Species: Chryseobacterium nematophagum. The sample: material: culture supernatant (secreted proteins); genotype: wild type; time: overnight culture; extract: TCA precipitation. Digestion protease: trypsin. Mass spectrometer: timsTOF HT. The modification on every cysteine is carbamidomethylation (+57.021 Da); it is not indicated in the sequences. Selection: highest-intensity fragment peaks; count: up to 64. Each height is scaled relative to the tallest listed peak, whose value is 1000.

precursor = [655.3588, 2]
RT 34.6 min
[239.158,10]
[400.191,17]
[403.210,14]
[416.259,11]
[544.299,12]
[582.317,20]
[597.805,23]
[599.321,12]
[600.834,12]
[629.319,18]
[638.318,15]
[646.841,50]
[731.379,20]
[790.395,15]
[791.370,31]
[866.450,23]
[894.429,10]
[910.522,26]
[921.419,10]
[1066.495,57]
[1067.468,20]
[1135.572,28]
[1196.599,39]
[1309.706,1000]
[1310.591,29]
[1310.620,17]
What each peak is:
y3 +LQR	416.259
b3 +RQD	400.191
b6 +IAF	731.379
b9 +YLQ	1135.572
parent-NH3++	646.841
Leading candidate: RQDIAFYLQR
Probability: 90%
Formula: C59H92N18O16
Bond coverage: 4 of 9
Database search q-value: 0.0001
Stretches of unproven order: R1-D3, I4-F6, L8-Q9